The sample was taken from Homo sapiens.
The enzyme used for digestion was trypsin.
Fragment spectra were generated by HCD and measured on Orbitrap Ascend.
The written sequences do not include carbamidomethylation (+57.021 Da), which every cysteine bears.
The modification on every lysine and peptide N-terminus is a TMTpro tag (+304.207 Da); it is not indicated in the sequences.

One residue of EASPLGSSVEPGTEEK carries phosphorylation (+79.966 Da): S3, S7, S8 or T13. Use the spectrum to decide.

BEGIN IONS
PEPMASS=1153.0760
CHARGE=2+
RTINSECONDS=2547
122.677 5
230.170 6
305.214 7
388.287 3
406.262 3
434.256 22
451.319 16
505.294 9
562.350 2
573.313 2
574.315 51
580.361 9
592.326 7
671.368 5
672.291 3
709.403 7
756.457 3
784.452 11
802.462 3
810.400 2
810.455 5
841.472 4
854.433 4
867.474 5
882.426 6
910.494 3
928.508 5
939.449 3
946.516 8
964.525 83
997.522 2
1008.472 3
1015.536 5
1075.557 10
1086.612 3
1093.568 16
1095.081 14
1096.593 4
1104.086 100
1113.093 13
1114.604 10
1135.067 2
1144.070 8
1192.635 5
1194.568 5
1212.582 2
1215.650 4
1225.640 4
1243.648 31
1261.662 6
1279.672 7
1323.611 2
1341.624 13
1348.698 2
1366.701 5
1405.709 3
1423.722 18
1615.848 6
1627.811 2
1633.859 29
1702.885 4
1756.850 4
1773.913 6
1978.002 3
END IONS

The site is S3: EAS[Phospho]PLGSSVEPGTEEK. The assignment to S3 agrees with b5 at 882.426, y11 at 1423.722 and y13 at 1633.859, while the assignment to S7 does not. Compatible with y9 at 1279.672, y11 at 1423.722 and y13 at 1633.859: S3. Not compatible: S8. The ions y6 at 964.525, y11 at 1423.722 and y13 at 1633.859 fit S3 and not T13.

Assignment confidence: firm, 99%
Interpreted peaks:
- 305.214: intact tag
- 406.262: a1
- 434.256: b1
- 451.319: y1
- 505.294: b2
- 562.350: y2-H2O
- 574.315: b3-H3PO4
- 580.361: y2
- 671.368: b4-H3PO4
- 672.291: b3
- 709.403: y3
- 784.452: b5-H3PO4
- 810.455: y4
- 841.472: b6-H3PO4
- 854.433: a5
- 867.474: y5
- 882.426: b5
- 928.508: b7-H3PO4
- 939.449: b6
- 946.516: y6-H2O
- 964.525: y6
- 1008.472: b7-H2O
- 1015.536: b8-H3PO4
- 1075.557: y7-H2O
- 1093.568: y7
- 1104.086: prec-H3PO4++
- 1114.604: b9-H3PO4
- 1144.070: prec-H2O++
- 1192.635: y8
- 1194.568: b9-H2O
- 1212.582: b9
- 1243.648: b10-H3PO4
- 1261.662: y9-H2O
- 1279.672: y9
- 1323.611: b10-H2O
- 1341.624: b10
- 1348.698: y10-H2O
- 1366.701: y10
- 1405.709: y11-H2O
- 1423.722: y11
- 1615.848: y13-H2O
- 1627.811: b14-H3PO4
- 1633.859: y13
- 1702.885: y14-H3PO4
- 1756.850: b15-H3PO4
- 1773.913: y15-H3PO4